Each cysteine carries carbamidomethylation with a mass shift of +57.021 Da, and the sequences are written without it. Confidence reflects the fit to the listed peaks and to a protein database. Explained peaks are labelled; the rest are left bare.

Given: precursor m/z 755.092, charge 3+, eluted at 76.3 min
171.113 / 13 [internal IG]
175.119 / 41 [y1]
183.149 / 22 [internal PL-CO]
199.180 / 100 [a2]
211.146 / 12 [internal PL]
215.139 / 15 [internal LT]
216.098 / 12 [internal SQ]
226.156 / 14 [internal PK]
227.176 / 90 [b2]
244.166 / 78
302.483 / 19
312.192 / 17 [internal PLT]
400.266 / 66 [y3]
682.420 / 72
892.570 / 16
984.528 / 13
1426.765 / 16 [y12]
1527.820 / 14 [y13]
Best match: ILIGEPLTSQQVDDQLLPKR (fairly high)
Theoretical neutral mass: 2262.2583 Da | Explained intensity: 69% | Bonds covered: 5 of 19 | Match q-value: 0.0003 | Precursor neutral mass: 2262.254 Da | Order taken from the database: I3-L7, S9-L17, P18-K19

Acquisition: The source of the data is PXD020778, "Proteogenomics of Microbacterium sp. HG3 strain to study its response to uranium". Origin (species): Microbacterium sp. Conditions of this sample: strain: HG3. The proteins were cleaved with trypsin. The mass spectrometer was Q Exactive HF.